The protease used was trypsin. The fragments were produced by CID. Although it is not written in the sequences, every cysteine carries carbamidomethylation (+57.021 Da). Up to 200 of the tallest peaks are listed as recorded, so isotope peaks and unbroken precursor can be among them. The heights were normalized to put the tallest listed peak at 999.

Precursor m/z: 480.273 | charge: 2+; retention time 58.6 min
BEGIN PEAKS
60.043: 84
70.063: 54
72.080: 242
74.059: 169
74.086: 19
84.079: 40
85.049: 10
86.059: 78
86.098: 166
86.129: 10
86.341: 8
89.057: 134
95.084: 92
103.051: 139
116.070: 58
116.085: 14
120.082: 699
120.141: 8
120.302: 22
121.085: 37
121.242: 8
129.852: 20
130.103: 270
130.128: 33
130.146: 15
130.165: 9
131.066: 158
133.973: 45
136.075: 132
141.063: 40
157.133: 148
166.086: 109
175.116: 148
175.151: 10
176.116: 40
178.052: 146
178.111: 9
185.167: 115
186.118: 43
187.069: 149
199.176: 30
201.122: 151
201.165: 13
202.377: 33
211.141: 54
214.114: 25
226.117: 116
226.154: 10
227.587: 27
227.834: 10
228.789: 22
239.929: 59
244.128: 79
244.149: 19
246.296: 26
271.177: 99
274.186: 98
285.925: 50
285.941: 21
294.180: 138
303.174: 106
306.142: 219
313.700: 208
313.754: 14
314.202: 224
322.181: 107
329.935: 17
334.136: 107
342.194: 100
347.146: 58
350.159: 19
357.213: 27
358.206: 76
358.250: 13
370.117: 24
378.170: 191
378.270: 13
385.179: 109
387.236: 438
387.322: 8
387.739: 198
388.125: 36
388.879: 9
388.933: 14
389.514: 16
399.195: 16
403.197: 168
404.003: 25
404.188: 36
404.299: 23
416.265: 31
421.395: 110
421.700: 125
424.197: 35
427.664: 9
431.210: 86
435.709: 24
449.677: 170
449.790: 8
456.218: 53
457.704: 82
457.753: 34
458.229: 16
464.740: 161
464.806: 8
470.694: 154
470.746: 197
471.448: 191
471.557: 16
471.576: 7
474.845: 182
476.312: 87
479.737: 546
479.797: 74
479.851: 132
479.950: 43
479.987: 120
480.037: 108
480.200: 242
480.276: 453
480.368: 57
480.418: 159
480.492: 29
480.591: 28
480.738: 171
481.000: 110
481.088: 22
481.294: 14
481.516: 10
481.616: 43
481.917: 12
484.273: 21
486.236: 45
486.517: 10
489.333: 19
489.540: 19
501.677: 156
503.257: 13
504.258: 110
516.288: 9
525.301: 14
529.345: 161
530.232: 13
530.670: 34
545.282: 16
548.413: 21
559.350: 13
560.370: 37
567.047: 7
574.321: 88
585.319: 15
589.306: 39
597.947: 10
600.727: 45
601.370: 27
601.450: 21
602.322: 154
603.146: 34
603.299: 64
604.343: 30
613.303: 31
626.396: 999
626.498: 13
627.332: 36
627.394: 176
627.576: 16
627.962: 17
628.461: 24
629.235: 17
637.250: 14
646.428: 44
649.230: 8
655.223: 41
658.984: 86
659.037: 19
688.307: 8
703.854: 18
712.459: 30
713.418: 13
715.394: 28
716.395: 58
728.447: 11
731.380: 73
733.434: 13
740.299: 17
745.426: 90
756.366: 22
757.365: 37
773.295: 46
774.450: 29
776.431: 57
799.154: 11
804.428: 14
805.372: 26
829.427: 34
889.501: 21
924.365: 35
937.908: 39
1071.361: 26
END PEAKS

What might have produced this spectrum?
1. ADFPILQR - 0.90

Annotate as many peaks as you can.
70.063 [imm P], 86.098 [imm L/I], 120.082 [imm F], 121.085 [imm F 13C], 175.116 [y1], 187.069 [b2], 303.174 [y2], 306.142 [a3], 313.700 [y5++], 334.136 [b3], 387.236 [y6++], 387.739 [y6++ 13C], 416.265 [y3], 529.345 [y4], 626.396 [y5], 627.394 [y5 13C]

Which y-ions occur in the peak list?
y1, y2, y3, y4, y5 and y6.

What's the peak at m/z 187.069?
Peak m/z 187.069 -> b2: the first 2 residues (AD), charge 1+.

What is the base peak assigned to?
m/z 626.396 is labelled y5, which refers to the last 5 residues (PILQR), charge 1+.